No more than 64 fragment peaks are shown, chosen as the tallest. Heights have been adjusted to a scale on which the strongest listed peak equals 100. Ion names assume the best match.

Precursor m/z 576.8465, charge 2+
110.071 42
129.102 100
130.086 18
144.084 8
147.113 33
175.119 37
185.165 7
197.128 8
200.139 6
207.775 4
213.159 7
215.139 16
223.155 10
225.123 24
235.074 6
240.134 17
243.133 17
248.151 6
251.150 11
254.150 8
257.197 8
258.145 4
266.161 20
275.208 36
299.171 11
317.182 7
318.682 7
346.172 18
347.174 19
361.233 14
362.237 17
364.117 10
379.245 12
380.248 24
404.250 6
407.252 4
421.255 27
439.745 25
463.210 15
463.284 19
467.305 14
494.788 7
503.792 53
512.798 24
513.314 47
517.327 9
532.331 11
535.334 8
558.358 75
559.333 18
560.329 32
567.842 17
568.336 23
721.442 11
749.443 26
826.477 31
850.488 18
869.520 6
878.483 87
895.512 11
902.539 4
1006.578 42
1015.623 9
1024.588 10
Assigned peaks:
110.07  imm. H
129.10  y1-18
130.09  y1-17
147.11  y1
223.16  a2
251.15  b2
257.20  y2-18
275.21  y2
318.68  b5^2
404.25  y3
407.25  b3
439.75  b7^2
494.79  b8-18^2
503.79  b8^2
567.84  prec-18^2
568.34  prec-17^2
721.44  a6
749.44  b6
850.49  a7
878.48  b7
902.54  y7
1006.58  b8
1015.62  y8
Ranking:
1. HLRQTIQ(+0.98)KK (prob. 0.99)
Modified residues: deamidation on Q7 | Theoretical neutral mass: 1151.6775 Da | Precursor mass error: +0.8 ppm | Bond coverage: 7 of 8 | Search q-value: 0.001 | Protein match: Myosin-binding protein C, cardiac-type (MYBPC3, Q14896)

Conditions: The sample is from Homo sapiens. The enzyme used for digestion was trypsin. MS/MS on Q Exactive, fragmentation by HCD.